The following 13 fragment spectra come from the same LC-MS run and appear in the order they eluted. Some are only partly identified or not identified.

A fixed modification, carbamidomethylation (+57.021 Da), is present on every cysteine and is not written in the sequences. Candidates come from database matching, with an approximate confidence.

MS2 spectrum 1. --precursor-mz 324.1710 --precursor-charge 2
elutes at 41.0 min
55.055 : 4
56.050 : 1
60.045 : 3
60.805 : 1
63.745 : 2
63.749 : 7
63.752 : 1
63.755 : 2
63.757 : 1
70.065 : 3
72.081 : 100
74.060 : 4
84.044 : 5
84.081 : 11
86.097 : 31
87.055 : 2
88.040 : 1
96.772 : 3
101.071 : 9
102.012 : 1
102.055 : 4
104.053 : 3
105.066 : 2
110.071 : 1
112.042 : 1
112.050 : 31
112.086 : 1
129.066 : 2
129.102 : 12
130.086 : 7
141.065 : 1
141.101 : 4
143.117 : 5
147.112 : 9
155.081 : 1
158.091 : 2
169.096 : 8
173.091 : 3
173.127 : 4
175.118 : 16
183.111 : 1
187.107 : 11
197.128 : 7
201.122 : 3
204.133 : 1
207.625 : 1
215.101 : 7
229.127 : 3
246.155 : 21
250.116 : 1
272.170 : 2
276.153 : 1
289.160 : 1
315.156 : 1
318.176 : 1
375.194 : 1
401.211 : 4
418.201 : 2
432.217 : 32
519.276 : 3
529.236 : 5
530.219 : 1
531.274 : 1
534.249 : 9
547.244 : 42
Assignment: unassigned

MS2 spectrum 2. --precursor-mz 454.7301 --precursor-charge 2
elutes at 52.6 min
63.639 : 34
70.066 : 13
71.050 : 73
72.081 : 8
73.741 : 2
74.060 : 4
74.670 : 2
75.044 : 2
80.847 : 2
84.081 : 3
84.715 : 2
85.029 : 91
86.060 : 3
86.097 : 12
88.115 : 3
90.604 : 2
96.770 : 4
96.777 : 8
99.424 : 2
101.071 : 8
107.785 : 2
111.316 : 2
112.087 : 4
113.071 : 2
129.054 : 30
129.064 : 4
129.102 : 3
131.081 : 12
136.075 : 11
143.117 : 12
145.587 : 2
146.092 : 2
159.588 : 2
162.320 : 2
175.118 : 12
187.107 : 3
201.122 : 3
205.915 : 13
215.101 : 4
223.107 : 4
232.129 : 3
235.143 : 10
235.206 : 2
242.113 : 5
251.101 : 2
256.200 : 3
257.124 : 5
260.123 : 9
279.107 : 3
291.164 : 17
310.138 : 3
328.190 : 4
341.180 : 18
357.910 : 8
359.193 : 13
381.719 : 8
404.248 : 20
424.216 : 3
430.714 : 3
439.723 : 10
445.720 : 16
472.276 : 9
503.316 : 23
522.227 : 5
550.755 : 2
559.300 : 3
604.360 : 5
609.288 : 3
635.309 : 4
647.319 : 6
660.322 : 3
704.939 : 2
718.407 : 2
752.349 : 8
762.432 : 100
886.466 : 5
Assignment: no reliable match

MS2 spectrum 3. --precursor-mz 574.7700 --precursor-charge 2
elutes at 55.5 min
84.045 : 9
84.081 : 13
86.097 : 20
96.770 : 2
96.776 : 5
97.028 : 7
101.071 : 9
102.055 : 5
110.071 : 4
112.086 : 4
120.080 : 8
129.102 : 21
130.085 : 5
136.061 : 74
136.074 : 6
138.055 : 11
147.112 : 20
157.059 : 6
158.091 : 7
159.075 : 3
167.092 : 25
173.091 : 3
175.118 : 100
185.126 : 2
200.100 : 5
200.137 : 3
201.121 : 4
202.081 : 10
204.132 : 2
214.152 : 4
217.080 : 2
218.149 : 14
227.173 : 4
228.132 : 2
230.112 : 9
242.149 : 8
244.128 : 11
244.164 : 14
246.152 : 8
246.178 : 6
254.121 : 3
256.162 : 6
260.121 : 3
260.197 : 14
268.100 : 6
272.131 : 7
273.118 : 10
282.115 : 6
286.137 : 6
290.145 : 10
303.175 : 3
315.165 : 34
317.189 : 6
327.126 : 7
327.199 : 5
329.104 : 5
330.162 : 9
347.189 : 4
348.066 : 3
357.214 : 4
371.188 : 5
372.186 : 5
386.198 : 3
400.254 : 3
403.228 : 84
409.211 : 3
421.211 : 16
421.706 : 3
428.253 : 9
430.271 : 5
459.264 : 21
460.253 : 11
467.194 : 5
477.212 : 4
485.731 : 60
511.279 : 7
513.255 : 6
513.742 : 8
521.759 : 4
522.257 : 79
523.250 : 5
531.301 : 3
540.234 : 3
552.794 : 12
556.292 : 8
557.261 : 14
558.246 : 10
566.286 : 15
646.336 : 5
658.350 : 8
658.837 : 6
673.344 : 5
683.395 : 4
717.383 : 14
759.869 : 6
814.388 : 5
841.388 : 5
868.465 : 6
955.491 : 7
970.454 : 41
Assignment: no reliable match

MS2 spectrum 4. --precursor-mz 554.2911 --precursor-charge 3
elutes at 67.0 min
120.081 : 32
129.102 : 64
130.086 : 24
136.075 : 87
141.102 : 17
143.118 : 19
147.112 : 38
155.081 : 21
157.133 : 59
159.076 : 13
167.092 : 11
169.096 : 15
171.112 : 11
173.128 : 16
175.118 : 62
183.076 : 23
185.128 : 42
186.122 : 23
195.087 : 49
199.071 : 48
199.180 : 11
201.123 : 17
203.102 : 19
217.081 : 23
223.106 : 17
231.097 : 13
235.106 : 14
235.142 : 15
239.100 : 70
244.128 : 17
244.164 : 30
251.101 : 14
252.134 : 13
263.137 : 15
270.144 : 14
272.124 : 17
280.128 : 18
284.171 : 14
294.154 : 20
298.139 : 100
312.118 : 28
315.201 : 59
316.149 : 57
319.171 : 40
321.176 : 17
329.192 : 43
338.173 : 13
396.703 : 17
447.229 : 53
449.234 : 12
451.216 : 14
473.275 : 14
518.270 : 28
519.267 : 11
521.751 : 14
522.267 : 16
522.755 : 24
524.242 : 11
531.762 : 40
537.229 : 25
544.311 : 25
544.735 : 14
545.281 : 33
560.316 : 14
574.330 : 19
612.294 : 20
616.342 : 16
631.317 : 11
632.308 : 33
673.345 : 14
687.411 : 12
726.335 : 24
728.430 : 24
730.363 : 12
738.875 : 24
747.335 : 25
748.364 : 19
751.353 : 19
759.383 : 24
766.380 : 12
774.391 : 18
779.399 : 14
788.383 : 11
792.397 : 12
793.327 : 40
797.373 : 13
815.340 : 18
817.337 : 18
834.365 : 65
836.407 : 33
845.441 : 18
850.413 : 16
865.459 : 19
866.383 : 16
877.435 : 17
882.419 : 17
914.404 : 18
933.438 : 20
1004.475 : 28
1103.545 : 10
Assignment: not identified

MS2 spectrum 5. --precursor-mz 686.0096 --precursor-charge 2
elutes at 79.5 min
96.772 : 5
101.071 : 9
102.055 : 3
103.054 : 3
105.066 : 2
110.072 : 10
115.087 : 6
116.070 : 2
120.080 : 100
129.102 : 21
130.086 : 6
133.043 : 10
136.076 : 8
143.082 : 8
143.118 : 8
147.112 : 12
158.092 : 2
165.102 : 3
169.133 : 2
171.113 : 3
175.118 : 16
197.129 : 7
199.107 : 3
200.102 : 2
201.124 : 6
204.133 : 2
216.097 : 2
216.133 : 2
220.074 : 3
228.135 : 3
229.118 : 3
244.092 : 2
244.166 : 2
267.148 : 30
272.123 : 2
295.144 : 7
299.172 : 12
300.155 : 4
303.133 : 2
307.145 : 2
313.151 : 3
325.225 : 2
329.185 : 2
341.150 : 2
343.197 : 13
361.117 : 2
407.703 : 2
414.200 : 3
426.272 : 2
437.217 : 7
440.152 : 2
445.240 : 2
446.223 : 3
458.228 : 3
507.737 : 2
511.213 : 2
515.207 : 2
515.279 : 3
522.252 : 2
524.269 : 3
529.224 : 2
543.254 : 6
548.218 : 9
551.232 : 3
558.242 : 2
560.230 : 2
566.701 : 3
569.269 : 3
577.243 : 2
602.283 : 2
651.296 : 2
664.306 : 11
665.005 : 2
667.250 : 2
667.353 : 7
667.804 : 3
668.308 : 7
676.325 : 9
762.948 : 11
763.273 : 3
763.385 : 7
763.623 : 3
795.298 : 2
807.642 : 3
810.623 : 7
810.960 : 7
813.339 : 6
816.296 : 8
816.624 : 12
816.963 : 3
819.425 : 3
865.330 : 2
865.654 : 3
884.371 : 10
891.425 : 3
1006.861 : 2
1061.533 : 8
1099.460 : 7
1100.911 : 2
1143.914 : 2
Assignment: unidentified

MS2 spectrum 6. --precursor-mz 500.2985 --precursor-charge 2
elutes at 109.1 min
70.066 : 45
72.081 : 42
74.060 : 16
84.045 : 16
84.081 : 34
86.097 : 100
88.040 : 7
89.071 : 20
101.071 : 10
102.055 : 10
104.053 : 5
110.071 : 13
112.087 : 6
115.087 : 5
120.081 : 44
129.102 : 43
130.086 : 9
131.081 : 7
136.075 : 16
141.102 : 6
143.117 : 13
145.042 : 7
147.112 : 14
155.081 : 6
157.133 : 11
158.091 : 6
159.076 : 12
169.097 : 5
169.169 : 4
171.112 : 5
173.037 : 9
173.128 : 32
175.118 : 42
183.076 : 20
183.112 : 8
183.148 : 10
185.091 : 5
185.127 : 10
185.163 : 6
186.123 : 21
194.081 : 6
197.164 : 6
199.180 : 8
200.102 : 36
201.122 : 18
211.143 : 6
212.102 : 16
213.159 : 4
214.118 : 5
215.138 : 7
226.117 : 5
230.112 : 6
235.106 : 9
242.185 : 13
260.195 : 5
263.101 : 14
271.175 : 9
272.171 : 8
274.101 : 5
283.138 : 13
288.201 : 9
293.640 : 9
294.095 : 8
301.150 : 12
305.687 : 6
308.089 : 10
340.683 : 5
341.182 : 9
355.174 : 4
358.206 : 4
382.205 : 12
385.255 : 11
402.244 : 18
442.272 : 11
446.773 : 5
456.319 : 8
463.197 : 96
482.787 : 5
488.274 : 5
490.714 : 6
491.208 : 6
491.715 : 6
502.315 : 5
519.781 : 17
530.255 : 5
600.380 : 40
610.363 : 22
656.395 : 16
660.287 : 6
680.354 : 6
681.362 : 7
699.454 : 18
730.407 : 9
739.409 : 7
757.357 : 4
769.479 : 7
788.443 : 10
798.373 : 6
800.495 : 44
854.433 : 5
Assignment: AQTVVVGLGR
How sure: likely
Other possibilities: -
Assignments: 175.118 = y1, 402.244 = y4, 600.380 = y6, 699.454 = y7, 800.495 = y8, 200.102 = b2, 301.150 = b3, 158.091 = y1-NH3, 183.076 = b2-NH3, 283.138 = b3-H2O, 382.205 = b4-H2O, 72.081 = V immonium, 74.060 = T immonium, 84.045 = Q-NH3 immonium, 86.097 = L/I immonium, 101.071 = Q immonium, 112.087 = R-NH3 immonium
Likely interfering peptide: FDEPQPLR/2 at m/z 501.26, with 263.101 = b2, 288.201 = y2, 385.255 = y3, 610.363 = y5, 739.409 = y6, 854.433 = y7

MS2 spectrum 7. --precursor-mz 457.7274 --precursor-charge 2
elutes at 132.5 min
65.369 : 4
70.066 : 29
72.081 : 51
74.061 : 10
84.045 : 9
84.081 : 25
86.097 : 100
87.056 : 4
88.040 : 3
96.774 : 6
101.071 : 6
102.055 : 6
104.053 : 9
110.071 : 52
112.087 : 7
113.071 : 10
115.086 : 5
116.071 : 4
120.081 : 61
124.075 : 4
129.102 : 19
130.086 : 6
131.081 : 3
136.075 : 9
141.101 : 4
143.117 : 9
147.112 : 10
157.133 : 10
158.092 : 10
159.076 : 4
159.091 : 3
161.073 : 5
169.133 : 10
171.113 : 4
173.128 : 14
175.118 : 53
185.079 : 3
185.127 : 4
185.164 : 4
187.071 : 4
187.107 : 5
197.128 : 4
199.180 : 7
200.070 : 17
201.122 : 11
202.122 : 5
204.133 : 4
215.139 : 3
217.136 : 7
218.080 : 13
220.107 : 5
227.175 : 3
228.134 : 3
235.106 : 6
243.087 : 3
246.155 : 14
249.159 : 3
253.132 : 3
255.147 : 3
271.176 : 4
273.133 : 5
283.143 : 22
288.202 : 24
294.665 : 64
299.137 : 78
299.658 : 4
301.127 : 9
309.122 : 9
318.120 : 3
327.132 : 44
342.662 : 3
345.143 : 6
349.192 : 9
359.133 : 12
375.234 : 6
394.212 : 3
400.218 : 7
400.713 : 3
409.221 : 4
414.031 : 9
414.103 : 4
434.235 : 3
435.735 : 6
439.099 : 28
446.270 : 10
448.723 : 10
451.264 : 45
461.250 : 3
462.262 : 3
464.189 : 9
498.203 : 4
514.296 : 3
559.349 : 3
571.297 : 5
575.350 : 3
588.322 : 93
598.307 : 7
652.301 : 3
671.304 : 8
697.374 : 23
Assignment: no confident match

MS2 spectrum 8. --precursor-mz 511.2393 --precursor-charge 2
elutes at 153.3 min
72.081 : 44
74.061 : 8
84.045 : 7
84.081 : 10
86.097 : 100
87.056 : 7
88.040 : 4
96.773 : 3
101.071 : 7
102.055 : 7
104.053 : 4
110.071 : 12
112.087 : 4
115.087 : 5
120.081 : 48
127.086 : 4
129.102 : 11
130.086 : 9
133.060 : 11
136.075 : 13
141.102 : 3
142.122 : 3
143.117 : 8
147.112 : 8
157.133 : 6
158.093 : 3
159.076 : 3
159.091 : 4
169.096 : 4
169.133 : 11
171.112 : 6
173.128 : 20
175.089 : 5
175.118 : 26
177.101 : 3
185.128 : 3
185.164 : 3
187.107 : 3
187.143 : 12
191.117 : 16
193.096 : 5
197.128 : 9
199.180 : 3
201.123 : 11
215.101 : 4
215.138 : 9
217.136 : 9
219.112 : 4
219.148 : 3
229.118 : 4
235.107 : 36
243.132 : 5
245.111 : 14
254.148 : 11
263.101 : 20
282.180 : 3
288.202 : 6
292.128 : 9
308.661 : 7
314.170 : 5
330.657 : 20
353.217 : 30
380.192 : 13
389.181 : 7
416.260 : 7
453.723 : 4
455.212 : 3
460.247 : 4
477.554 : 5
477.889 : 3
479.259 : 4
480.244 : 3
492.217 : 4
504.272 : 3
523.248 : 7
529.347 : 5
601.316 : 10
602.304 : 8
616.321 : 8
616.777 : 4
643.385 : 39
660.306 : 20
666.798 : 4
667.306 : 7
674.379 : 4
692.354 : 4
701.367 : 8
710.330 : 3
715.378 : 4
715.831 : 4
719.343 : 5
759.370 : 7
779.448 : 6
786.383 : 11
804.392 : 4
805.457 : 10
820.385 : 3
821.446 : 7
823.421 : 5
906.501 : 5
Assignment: not identified

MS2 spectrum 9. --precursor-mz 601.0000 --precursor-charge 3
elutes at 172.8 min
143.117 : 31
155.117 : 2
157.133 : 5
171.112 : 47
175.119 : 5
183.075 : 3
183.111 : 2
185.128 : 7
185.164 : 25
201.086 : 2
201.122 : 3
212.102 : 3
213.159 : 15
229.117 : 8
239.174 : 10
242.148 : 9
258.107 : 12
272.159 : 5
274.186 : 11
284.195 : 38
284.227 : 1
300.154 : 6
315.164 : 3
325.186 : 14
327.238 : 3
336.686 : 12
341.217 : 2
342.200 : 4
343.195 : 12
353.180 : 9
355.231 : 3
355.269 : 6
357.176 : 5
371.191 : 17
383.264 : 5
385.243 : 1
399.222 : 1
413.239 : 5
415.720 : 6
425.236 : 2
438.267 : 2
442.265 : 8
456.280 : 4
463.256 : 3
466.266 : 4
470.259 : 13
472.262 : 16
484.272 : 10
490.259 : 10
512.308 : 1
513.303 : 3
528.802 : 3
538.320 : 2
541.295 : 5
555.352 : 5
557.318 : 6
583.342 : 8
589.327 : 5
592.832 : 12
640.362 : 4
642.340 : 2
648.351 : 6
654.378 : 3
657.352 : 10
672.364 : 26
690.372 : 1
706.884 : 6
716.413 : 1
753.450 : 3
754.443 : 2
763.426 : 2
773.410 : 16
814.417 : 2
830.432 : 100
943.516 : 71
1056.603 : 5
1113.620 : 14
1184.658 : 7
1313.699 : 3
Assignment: unknown

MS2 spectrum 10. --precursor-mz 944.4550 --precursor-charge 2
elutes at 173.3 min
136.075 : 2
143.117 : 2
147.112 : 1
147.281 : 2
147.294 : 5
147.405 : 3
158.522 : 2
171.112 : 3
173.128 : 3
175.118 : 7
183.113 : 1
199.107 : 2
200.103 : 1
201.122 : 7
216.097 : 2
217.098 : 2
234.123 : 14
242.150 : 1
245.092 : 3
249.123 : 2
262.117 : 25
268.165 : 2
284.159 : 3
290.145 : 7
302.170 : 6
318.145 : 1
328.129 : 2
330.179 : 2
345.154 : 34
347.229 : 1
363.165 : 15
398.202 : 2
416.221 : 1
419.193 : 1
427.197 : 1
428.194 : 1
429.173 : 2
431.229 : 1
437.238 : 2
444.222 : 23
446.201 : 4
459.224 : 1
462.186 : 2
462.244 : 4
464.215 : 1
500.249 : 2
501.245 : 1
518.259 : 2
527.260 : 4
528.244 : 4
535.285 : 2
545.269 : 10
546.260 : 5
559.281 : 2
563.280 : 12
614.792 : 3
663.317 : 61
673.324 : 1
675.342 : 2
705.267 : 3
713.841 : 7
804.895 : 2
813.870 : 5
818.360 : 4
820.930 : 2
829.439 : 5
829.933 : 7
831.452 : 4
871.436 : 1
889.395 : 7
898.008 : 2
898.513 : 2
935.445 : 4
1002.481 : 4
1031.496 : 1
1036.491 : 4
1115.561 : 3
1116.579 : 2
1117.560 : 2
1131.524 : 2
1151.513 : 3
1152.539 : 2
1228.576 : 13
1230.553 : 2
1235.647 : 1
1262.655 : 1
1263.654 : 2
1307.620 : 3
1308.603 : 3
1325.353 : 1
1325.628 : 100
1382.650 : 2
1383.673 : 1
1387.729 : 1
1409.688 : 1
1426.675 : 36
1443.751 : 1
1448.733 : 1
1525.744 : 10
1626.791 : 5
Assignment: no reliable match

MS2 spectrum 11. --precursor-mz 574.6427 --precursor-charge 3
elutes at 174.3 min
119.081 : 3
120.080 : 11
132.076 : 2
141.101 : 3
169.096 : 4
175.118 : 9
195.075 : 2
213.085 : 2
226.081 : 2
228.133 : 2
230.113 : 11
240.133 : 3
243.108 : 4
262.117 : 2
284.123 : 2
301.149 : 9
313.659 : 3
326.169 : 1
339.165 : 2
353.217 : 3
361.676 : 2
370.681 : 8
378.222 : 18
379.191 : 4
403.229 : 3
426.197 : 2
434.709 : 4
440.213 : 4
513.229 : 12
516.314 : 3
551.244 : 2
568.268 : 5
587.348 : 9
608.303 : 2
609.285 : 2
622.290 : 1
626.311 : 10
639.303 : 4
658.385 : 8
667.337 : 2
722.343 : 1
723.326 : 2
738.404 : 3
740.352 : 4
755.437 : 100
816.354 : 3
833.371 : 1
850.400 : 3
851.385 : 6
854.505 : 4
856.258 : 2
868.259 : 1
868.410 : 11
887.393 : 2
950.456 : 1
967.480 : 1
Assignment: not identified

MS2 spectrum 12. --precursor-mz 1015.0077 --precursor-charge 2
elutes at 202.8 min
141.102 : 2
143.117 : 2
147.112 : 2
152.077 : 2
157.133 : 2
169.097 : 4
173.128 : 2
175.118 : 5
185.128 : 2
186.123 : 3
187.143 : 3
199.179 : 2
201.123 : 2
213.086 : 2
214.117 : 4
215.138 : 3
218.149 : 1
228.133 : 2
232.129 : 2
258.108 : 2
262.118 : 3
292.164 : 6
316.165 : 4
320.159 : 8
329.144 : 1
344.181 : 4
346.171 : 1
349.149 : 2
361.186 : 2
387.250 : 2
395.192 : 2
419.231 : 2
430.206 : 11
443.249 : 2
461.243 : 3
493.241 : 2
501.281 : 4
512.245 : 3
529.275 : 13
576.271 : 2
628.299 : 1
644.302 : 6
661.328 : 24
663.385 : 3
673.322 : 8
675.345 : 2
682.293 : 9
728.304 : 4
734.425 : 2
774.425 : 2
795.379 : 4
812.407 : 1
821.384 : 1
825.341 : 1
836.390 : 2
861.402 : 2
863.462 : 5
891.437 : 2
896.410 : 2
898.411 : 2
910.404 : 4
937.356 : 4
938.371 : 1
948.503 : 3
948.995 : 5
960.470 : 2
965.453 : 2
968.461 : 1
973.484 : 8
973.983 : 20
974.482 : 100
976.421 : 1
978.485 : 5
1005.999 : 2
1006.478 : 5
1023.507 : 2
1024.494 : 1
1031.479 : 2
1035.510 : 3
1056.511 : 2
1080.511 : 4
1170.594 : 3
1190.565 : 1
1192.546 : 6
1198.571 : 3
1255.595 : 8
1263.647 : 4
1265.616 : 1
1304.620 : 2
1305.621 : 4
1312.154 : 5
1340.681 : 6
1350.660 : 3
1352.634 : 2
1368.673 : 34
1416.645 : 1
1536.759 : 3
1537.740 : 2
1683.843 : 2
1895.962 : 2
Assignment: unassigned

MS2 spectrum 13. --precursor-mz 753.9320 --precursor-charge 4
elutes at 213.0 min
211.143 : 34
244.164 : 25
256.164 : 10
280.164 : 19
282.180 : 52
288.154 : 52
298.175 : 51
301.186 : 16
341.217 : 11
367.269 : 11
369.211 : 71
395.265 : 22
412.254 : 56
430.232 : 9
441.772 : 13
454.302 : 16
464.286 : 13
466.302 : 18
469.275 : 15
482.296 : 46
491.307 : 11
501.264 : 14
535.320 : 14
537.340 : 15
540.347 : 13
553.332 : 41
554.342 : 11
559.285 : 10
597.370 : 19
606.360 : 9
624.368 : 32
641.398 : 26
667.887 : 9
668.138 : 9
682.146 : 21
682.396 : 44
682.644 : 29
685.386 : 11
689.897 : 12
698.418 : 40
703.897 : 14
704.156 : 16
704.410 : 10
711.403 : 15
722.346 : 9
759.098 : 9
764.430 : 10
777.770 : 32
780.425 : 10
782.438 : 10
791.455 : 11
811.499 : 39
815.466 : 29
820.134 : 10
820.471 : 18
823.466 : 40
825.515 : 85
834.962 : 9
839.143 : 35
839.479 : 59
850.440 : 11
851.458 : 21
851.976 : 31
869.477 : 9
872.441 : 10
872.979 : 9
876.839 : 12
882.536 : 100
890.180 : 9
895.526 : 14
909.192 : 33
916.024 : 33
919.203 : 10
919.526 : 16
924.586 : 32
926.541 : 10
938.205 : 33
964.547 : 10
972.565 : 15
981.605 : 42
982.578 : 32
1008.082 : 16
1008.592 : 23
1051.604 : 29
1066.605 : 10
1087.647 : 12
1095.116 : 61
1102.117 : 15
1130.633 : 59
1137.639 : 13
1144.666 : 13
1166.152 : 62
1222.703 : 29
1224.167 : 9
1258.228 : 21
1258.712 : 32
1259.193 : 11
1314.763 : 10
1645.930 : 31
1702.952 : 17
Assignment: no confident match

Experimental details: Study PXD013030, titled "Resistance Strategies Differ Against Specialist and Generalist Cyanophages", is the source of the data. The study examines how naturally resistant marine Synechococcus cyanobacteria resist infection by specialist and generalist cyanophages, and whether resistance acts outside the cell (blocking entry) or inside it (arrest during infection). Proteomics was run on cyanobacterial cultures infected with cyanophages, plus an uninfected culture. Sample details: organism: Synechococcus; treatment: cyanophage infection. For digestion, trypsin was used. The spectra come from Q Exactive, and fragmentation was by HCD.